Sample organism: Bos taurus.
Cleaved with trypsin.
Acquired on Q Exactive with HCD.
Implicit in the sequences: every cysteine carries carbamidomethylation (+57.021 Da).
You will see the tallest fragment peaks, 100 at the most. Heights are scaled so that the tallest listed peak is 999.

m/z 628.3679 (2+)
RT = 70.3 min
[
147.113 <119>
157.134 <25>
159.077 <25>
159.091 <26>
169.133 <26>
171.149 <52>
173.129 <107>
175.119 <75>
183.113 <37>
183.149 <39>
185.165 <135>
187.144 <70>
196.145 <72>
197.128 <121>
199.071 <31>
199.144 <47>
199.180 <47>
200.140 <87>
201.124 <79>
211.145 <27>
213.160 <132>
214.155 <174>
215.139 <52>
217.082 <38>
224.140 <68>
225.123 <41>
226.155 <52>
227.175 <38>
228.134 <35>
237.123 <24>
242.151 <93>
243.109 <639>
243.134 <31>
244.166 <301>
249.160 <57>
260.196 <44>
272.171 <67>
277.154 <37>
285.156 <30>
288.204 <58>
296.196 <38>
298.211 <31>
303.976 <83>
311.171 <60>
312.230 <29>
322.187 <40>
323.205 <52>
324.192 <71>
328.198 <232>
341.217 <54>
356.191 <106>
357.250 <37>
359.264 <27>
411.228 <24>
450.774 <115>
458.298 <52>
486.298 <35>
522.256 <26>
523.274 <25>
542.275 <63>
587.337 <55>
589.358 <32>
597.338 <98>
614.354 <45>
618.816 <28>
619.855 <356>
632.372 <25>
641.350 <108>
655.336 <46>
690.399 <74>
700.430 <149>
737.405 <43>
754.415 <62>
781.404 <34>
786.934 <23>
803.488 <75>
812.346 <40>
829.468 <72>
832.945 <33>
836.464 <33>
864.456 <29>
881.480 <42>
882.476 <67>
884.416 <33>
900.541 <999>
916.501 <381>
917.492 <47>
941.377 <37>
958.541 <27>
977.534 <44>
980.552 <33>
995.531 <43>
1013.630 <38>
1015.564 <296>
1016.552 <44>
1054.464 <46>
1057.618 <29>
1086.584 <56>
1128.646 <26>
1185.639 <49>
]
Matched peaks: 900.541: y8; 243.109: b3; 619.855: precursor-NH3++; 328.198: a4; 147.113: y1; 450.774: y8++; 641.350: int(PLTTEV); 356.191: b4; 803.488: y7; 690.399: y6; 260.196: y2; 1013.630: y9; 589.358: y5; 285.156: int(GNL); 359.264: y3
Candidate sequences:
1. AGNLPLTTEVLK, probability 0.99
Mods: none; Calculated mass: 1254.7184 Da; Precursor mass error: +2.3 ppm; Matched intensity: 36%; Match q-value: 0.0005; Measured neutral mass: 1254.721 Da; Stretches of unproven order: A1-N3, T8-E9
Likely also present: QLVSELETLPK (2+), giving 242.151: b2; 244.166: y2; 341.217: b3; 357.250: y3; 458.298: y4; 587.337: y5; 829.468: y7; 916.501: y8; 1015.564: y9; 1128.646: y10